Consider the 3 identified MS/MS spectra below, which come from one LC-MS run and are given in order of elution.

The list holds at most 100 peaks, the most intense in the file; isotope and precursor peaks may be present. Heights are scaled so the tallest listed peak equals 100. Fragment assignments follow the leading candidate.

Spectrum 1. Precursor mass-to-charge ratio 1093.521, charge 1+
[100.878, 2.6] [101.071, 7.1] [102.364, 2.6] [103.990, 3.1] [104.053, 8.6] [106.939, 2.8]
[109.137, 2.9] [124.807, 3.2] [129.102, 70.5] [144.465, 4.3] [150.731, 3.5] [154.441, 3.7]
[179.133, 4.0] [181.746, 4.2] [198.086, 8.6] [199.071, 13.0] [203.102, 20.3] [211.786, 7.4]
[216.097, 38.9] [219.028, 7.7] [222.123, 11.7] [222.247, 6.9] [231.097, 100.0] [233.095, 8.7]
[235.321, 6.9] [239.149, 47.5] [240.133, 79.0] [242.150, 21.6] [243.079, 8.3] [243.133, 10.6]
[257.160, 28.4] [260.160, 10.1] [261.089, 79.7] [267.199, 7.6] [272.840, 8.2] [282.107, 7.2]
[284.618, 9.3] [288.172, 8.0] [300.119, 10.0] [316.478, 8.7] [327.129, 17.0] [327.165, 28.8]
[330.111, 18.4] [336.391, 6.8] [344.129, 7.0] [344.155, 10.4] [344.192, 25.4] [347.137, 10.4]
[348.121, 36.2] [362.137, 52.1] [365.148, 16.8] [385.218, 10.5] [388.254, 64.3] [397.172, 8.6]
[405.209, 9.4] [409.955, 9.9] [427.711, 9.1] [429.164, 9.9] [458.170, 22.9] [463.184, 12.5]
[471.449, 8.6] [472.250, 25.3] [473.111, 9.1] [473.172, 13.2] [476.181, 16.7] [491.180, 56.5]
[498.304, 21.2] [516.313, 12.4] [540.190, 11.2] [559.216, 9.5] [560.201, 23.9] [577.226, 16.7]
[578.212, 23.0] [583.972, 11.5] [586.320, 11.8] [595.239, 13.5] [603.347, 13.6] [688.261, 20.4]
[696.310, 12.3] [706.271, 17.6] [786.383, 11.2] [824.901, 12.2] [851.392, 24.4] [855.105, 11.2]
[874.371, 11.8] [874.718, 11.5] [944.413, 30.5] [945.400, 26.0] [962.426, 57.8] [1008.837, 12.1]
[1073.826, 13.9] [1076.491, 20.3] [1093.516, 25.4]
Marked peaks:
260.160 → y2 +QL
388.254 → y3 +K
516.313 → y4 +Q
603.347 → y5 +S
231.097 → b2 +TE
362.137 → b3 +M
491.180 → b4 +E
578.212 → b5 +S
706.271 → b6 +Q
962.426 → b8 +KQ
242.150 → y2-H2O
498.304 → y4-H2O
586.320 → y5-NH3
473.172 → b4-H2O
560.201 → b5-H2O
688.261 → b6-H2O
944.413 → b8-H2O
945.400 → b8-NH3
203.102 → a2
463.184 → a4
1076.491 → p-NH3
1093.516 → p
330.111 → int. MES-H2O
344.192 → int. SQK
348.121 → int. MES
385.218 → int. QKQ
472.250 → int. SQKQ
476.181 → int. MESQ
101.071 → immonium Q
104.053 → immonium M
Rank 1: TEMESQKQL
Confidence: 0.99
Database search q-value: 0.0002

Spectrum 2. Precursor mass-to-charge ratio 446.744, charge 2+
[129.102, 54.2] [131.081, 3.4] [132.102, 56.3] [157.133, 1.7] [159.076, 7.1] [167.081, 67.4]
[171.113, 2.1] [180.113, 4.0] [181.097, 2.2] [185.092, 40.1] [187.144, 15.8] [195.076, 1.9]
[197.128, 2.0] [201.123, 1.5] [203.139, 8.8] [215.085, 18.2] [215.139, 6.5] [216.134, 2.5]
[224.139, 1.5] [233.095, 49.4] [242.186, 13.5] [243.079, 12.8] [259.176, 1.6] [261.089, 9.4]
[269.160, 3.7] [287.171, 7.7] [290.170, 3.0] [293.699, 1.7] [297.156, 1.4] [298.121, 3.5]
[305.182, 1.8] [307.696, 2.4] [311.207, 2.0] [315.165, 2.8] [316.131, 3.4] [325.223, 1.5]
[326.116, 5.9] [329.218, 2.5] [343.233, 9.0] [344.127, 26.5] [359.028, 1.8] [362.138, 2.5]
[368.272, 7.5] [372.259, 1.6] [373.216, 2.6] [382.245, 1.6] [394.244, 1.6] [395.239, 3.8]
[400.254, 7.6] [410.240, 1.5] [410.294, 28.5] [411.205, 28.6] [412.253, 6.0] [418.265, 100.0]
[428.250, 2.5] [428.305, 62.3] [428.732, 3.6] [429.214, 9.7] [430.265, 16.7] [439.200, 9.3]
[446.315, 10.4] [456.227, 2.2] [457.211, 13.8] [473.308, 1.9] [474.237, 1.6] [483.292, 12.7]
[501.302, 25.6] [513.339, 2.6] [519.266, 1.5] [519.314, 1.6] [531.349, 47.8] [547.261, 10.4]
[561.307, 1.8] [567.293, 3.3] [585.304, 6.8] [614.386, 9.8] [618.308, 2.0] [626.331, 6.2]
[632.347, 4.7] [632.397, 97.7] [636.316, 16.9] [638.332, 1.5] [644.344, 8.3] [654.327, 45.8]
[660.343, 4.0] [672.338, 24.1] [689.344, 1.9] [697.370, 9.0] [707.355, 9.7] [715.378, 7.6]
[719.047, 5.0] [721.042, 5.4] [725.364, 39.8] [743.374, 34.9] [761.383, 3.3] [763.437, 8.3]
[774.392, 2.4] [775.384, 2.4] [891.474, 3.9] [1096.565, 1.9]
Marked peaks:
132.102 → y1 +L
203.139 → y2 +A
290.170 → y3 +S
418.265 → y4 +K
531.349 → y5 +L
632.397 → y6 +T
763.437 → y7 +M
261.089 → b2 +EM
362.138 → b3 +T
761.383 → b7
400.254 → y4-H2O
201.123 → y4-NH3(2+)
513.339 → y5-H2O
614.386 → y6-H2O
307.696 → y6-H2O(2+)
373.216 → y7-H2O(2+)
243.079 → b2-H2O
344.127 → b3-H2O
457.211 → b4-H2O
585.304 → b5-H2O
672.338 → b6-H2O
743.374 → b7-H2O
233.095 → a2
131.081 → int. SA-CO
159.076 → int. SA
187.144 → int. TL-CO
197.128 → int. TL-H2O
215.139 → int. TL
216.134 → int. KS
242.186 → int. LK
269.160 → int. KSA-H2O
287.171 → int. KSA
311.207 → int. LKS-H2O
325.223 → int. TLK-H2O
329.218 → int. LKS
343.233 → int. TLK
430.265 → int. TLKS
Rank 1: EMTLKSAL
Confidence: 0.99
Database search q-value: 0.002

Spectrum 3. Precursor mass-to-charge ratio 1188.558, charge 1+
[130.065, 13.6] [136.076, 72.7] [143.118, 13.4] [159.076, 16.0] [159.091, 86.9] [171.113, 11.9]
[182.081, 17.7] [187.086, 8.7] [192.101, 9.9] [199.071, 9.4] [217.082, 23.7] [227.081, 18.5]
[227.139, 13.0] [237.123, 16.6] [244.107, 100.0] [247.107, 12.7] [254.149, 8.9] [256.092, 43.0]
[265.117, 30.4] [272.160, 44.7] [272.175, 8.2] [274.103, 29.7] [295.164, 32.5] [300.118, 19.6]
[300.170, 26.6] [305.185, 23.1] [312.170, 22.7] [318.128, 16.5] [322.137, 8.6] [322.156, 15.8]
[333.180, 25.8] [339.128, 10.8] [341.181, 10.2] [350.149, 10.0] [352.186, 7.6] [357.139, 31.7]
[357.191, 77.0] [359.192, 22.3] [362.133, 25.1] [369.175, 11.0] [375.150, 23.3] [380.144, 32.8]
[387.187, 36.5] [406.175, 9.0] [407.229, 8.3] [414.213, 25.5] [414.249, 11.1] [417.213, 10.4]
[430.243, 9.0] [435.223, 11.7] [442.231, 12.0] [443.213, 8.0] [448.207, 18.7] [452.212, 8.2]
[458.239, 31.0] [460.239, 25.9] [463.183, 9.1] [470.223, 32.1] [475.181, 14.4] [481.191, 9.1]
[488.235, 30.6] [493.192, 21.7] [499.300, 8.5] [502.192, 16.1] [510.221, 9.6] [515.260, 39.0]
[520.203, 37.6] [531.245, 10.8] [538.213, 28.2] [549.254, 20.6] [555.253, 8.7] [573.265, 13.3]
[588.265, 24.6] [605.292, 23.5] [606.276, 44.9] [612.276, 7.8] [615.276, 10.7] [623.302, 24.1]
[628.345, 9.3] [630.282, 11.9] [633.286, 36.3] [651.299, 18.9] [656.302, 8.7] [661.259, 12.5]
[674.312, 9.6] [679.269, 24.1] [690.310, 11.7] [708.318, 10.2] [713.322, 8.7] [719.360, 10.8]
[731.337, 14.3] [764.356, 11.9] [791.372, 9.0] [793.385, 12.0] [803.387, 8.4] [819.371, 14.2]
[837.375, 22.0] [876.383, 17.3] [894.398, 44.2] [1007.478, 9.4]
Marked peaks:
182.081 → y1 +Y
295.164 → y2 +L
352.186 → y3 +G
265.117 → b2 +YT
380.144 → b3 +D
481.191 → b4 +T
538.213 → b5 +G
651.299 → b6 +L
837.375 → b7 +W
894.398 → b8 +G
1007.478 → b9 +L
520.203 → b5-H2O
633.286 → b6-H2O
819.371 → b7-H2O
876.383 → b8-H2O
237.123 → a2
510.221 → a5
623.302 → a6
254.149 → int. TGL-H2O
256.092 → int. DTG-H2O
272.160 → int. TGL
274.103 → int. DTG
300.118 → int. TDT-H2O
318.128 → int. TDT
357.191 → int. GLW
375.150 → int. TDTG
387.187 → int. DTGL
414.213 → int. GLWG
458.239 → int. TGLW
136.076 → immonium Y
159.091 → immonium W
Rank 1: YTDTGLWGLY
Confidence: 0.99
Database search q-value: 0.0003

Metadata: organism=Homo sapiens. Recorded for this sample: strain: C8166; material: T cell line cells; treatment: HIV-1 IIIB infection; extract: HLA class I-bound peptides (W6/32 immunoprecipitation). Which protease was used? None; the peptides were measured undigested. Instrument for these spectra: Orbitrap Fusion Lumos.